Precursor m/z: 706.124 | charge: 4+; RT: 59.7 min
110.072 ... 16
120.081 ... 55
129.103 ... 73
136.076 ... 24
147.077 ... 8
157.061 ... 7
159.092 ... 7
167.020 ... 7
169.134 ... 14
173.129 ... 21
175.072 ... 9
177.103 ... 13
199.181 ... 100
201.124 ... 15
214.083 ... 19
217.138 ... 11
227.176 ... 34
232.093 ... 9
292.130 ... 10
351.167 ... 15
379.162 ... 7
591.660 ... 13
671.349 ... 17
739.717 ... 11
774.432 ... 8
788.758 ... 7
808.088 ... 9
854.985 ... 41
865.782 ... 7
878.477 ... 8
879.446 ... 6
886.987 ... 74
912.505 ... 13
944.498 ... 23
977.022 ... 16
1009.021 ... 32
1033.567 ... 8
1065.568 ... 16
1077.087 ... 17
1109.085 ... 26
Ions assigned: 199.181 (a2), 886.987 (y14²⁺), 120.081 (F immonium), 854.985 (y14-CH4SO²⁺), 227.176 (b2), 1009.021 (y16²⁺), 1109.085 (y18²⁺), 136.076 (Y immonium), 944.498 (y15²⁺), 173.129 (internal LS-CO), 214.083 (internal SSG-H2O), 1077.087 (y18-CH4SO²⁺), 1065.568 (y17²⁺), 110.072 (H immonium), 977.022 (y16-CH4SO²⁺), 201.124 (internal LS), 591.660 (y14³⁺), 912.505 (y15-CH4SO²⁺), 739.717 (y18³⁺), 292.130 (internal SGF), 175.072 (internal SS), 232.093 (internal SSG), 1033.567 (y17-CH4SO²⁺), 147.077 (internal SS-CO), 774.432 (y12²⁺), 878.477 (y14-NH3²⁺), 865.782 (y22³⁺), 379.162 (internal SSGF), 157.061 (internal SS-H2O)
Match: LLSSGFSLEDPQTHSNRIYRM(ox)IKL (good, 90%)
Theoretical neutral mass: 2820.4592 Da; Source protein: Heat shock protein HSP 90-beta (HSP90AB1, P08238); Location: 663-686; Neutral mass: 2820.467 Da

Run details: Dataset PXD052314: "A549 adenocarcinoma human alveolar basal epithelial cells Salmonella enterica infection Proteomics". The study's record names Escherichia coli and Homo sapiens. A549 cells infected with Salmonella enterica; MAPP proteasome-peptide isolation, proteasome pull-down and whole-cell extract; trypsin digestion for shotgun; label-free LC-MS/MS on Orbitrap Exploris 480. The workflow contained no protease digestion step. For these measurements the instrument was Orbitrap Exploris 480 and fragmentation was done by HCD.